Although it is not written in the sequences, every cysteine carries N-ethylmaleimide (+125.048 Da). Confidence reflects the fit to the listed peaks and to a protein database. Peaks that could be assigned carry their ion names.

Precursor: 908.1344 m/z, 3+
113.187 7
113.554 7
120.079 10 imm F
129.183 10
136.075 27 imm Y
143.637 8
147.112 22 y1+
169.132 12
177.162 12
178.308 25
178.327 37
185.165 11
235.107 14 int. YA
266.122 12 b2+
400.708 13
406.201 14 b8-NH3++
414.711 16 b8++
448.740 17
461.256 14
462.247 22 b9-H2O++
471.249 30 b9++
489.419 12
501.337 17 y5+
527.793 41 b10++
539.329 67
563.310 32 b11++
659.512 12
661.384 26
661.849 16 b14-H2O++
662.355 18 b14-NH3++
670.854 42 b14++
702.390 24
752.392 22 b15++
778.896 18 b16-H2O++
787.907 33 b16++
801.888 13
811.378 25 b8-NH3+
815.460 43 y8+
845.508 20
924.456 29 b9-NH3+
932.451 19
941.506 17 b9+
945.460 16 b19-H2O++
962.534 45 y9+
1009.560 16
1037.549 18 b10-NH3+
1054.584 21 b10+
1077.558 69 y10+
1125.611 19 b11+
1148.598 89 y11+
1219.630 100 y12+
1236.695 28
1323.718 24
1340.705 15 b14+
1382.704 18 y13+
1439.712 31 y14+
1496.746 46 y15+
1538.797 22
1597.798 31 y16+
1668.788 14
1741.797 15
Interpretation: QHTAHGPVILATGGYAADFAQDGLLAK (almost certain)
Mods: none
Mass error: -2.2 ppm
Order not fixed by the main ion series: Q1-H2, T3-V8, A20-D22, G23-A26

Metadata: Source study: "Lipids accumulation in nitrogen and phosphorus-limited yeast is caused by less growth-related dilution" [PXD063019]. The study's record names Yarrowia lipolytica and Rhodotorula toruloides. Sample conditions: strain: IFO0880; material: cells; method: label-free data-dependent acquisition, Orbitrap Fusion Lumos. Digest: trypsin. Fragmentation mode: HCD.